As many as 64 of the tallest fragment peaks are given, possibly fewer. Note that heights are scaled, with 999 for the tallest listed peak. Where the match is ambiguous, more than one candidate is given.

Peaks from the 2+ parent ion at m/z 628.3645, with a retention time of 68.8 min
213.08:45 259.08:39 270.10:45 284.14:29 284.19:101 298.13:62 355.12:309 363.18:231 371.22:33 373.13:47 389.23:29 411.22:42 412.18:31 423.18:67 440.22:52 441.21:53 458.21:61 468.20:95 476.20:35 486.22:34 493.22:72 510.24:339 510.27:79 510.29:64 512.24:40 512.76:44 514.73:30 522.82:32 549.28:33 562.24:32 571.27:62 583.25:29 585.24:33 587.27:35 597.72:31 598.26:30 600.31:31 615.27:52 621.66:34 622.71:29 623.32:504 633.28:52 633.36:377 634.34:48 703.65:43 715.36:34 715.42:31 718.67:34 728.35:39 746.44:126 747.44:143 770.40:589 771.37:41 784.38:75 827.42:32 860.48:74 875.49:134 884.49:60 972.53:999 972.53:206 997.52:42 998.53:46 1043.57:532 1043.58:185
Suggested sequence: VIAPELPFEIK, probability 0.99
Molecular formula: C61H98N12O16 | Theoretical neutral mass: 1254.7224 Da | Error: -6.3 ppm | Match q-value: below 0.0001 | Order not fixed by the main ion series: V1-I2, P7-F8, E9-K11
Ions assigned: y3 = 389.23, y5 = 633.36, y6 = 746.44, y7 = 875.49, y8 = 972.53, y9 = 1043.58, b5 = 510.29, y3-H2O = 371.22

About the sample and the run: Digestion protease: trypsin.